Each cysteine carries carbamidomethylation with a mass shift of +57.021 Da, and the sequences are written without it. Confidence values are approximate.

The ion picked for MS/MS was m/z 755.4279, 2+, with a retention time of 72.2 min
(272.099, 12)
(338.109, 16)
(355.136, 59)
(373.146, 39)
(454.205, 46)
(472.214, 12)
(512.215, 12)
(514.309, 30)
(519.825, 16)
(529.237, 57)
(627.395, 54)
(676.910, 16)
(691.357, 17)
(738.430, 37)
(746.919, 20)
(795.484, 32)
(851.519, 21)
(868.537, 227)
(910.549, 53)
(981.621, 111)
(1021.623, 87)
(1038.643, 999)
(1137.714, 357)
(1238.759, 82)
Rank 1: [Carbamyl]-NNTVGLIQLNRPK, 85%; anything else, 15%
Precursor error: -0.7 ppm; Explained intensity: 94%; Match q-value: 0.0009; Protein's organism: Homo sapiens; Residues the ladder does not order: I7-Q8, N10-K13
Fragment annotation:
514.309	y_4
627.395	y_5
868.537	y_7
981.621	y_8
1038.643	y_9
519.825	y_9^2
1137.714	y_10
1238.759	y_11
676.910	y_12^2
272.099	b_2
373.146	b_3
472.214	b_4
529.237	b_5
738.430	y_6-NH3
1021.623	y_9-NH3
355.136	b_3-H2O
454.205	b_4-H2O
512.215	b_5-NH3
746.919	parent-NH3^2

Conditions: The sample was taken from Homo sapiens. Sample details: clinical group: ovarian cancer metastasis; extract: ECM enrichment, urea solubilization, trypsin digest. Enzyme: trypsin. Spectrometer: Q Exactive.